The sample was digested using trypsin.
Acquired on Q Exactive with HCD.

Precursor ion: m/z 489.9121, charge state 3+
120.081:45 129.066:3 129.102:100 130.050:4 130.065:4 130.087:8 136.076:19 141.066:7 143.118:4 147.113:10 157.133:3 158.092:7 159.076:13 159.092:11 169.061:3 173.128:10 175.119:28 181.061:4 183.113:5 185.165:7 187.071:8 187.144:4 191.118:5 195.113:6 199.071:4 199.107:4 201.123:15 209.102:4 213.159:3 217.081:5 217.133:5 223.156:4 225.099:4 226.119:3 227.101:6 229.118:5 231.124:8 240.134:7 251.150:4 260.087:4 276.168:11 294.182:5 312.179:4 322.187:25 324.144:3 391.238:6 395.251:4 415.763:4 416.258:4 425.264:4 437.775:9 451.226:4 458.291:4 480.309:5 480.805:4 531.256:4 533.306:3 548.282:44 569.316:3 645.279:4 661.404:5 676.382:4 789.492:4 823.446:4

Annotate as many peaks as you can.
120.081 is Imm-F, 548.282 is y4, 175.119 is y1, 322.187 is y2, 240.134 is b2-H2O, 158.092 is y1-NH3, 260.087 is int. SGD, 531.256 is y4-NH3, 676.382 is y5, 451.226 is y3, 645.279 is b7, 823.446 is y6, 226.119 is y3(2+)

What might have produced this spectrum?
KEGASGDFKPEFR (secure)

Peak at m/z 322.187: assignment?
The peak at m/z 322.187 belongs to y2, i.e. the last 2 residues (FR), charge 1+.

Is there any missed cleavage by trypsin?
Total missed: 1 (after K1).

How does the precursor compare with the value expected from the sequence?
Error -0.6 ppm vs. calculated m/z 489.9124.

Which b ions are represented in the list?
b7.